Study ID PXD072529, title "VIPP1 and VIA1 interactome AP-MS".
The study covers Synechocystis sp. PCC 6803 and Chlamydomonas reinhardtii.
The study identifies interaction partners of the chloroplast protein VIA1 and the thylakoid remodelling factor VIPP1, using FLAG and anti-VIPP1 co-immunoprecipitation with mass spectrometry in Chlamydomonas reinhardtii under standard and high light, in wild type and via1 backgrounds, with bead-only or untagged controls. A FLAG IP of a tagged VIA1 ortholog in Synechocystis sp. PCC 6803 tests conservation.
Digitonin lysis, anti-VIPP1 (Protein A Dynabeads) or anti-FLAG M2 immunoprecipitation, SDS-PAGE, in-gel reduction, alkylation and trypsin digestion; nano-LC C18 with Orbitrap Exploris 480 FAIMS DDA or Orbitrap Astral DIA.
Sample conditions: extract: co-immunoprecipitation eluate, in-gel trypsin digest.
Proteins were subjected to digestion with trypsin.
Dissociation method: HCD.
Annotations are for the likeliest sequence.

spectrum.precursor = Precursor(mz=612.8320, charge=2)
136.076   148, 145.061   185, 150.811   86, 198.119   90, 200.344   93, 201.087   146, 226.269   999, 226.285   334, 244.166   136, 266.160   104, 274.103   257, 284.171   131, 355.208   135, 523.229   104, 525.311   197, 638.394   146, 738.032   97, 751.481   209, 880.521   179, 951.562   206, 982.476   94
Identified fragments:
ion	m/z
y2	284.17
y3	355.21
y5	525.31
y6	638.39
y7	751.48
y8	880.52
y9	951.56
b2	145.06
b3	274.10
y2-H2O	266.16
int(EA)	201.09
Match: SGEAELLAVAHK
Certainty: very high, 99%
Modified residues: none; Matched intensity: 46%; Neutral mass: 1223.649 Da; Specificity: one end was not made by the enzyme; Order taken from the database: S1-G2, A8-V9, H11-K12